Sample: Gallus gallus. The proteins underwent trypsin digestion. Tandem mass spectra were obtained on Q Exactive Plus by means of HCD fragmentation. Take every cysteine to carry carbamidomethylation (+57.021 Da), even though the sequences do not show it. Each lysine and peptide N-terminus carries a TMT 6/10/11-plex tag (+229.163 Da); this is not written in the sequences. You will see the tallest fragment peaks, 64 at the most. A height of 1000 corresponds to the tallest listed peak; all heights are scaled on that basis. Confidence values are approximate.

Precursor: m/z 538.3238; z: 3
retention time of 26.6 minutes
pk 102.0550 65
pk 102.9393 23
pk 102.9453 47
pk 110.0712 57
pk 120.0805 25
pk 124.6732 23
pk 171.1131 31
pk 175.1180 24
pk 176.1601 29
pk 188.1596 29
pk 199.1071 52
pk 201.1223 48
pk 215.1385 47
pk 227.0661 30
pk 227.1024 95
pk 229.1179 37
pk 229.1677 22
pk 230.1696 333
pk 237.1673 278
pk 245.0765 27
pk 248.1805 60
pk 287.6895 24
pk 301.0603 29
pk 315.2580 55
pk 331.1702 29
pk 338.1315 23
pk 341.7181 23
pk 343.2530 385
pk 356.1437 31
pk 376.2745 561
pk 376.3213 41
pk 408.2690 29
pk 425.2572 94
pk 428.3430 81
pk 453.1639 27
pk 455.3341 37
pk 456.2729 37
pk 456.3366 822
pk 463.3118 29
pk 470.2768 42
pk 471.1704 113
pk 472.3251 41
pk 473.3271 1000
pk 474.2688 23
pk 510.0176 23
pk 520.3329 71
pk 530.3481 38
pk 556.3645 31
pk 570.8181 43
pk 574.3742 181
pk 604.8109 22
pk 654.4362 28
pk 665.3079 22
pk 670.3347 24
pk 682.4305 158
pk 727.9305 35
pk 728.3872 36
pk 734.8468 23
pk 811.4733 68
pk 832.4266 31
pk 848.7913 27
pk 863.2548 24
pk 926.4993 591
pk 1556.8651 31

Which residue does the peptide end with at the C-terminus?
K, that is, lysine.

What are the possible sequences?
LIPEEDITPK
Estimated confidence: firm, 99%
Other candidates: none found

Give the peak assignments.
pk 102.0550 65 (Imm-E)
pk 102.9393 23 (unknown)
pk 102.9453 47 (unknown)
pk 110.0712 57 (unknown)
pk 120.0805 25 (unknown)
pk 124.6732 23 (unknown)
pk 171.1131 31 (internal TP-CO)
pk 175.1180 24 (unknown)
pk 176.1601 29 (unknown)
pk 188.1596 29 (unknown)
pk 199.1071 52 (internal TP)
pk 201.1223 48 (internal DI-CO)
pk 215.1385 47 (internal IT)
pk 227.0661 30 (internal ED-H2O)
pk 227.1024 95 (internal PE)
pk 229.1179 37 (internal DI)
pk 229.1677 22 (unknown)
pk 230.1696 333 (tag ion)
pk 237.1673 278 (y(2)++)
pk 245.0765 27 (internal ED)
pk 248.1805 60 (unknown)
pk 287.6895 24 (y(3)++)
pk 301.0603 29 (unknown)
pk 315.2580 55 (a(1))
pk 331.1702 29 (unknown)
pk 338.1315 23 (internal PEE-H2O)
pk 341.7181 23 (unknown)
pk 343.2530 385 (b(1))
pk 356.1437 31 (internal PEE)
pk 376.2745 561 (y(1))
pk 376.3213 41 (unknown)
pk 408.2690 29 (unknown)
pk 425.2572 94 (unknown)
pk 428.3430 81 (a(2))
pk 453.1639 27 (unknown)
pk 455.3341 37 (unknown)
pk 456.2729 37 (unknown)
pk 456.3366 822 (b(2))
pk 463.3118 29 (unknown)
pk 470.2768 42 (unknown)
pk 471.1704 113 (internal PEED)
pk 472.3251 41 (unknown)
pk 473.3271 1000 (y(2))
pk 474.2688 23 (unknown)
pk 510.0176 23 (unknown)
pk 520.3329 71 (unknown)
pk 530.3481 38 (unknown)
pk 556.3645 31 (y(3)-H2O)
pk 570.8181 43 (unknown)
pk 574.3742 181 (y(3))
pk 604.8109 22 (unknown)
pk 654.4362 28 (a(4))
pk 665.3079 22 (unknown)
pk 670.3347 24 (unknown)
pk 682.4305 158 (b(4))
pk 727.9305 35 (unknown)
pk 728.3872 36 (unknown)
pk 734.8468 23 (unknown)
pk 811.4733 68 (b(5))
pk 832.4266 31 (unknown)
pk 848.7913 27 (unknown)
pk 863.2548 24 (unknown)
pk 926.4993 591 (b(6))
pk 1556.8651 31 (unknown)